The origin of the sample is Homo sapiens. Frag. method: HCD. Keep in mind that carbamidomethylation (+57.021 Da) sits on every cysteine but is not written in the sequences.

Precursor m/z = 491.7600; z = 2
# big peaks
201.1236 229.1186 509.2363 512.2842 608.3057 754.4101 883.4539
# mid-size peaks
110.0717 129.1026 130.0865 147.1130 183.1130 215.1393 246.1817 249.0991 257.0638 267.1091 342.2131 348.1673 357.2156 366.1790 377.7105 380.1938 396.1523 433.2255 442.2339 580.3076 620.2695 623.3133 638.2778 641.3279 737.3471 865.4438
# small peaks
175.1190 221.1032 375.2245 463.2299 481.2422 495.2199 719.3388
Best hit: VELEHEVK (confidence 0.90)
Modifications: none
Formula: C43H71N11O15
Precursor error: -7.8 ppm
Intensity explained: 88%
Bond coverage: 7 of 7
From protein: Rab11 family-interacting protein 4 (RAB11FIP4, Q86YS3)
Position in protein: 540-547
Order not fixed by the main ion series: none
Fragment annotation:
147.1130	y1
246.1817	y2
375.2245	y3
512.2842	y4
641.3279	y5
754.4101	y6
377.7105	y6++
883.4539	y7
442.2339	y7++
229.1186	b2
608.3057	b5
737.3471	b6
129.1026	y1-H2O
130.0865	y1-NH3
357.2156	y3-H2O
623.3133	y5-H2O
865.4438	y7-H2O
433.2255	y7-H2O++
719.3388	b6-H2O
201.1236	a2
580.3076	a5
249.0991	EH-H2O internal
267.1091	EH internal
348.1673	HEV-H2O internal
366.1790	HEV internal
380.1938	LEH internal
396.1523	EHE internal
495.2199	EHEV internal
509.2363	ELEH internal
110.0717	Imm-H